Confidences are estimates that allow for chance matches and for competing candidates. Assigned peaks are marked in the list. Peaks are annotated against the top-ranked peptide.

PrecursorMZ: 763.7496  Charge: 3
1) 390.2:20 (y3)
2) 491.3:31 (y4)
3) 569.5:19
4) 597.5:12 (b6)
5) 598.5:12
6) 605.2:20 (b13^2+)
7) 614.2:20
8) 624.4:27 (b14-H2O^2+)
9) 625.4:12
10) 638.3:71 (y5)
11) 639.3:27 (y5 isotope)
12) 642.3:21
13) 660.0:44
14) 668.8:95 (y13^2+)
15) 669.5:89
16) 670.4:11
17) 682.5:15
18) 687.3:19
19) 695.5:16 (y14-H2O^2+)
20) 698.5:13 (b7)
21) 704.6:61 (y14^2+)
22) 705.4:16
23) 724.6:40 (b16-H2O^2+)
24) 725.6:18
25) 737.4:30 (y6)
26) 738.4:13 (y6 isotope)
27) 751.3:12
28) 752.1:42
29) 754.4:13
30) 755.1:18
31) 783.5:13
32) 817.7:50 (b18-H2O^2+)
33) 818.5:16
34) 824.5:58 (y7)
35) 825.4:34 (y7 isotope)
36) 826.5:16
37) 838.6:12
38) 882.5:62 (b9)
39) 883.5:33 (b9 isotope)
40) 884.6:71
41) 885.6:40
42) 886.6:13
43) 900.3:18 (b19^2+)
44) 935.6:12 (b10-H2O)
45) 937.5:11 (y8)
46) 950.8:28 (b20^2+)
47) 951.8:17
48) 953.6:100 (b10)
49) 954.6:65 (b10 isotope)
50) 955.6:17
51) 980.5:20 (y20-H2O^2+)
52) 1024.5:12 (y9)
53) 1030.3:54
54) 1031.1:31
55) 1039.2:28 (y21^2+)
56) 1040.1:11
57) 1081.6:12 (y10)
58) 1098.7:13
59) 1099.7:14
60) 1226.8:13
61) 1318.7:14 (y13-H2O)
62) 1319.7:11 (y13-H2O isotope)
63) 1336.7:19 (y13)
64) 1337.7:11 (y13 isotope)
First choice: LVVGDITALAPGTGSLSVFTNEK
Probability: 99%
Mods: none
Bonds covered: 13 of 22
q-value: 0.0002
Species: Ceratopteris richardii

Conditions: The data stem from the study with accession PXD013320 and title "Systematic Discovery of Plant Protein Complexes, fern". The material is from Ceratopteris richardii. Conditions of this sample: run type: fraction series; material: frond extract; extract: native extract, size exclusion chromatography. The peptides come from proteins digested with trypsin. The instrument was Orbitrap Fusion. Low-resolution MS/MS; allow 0.5 m/z on fragment masses.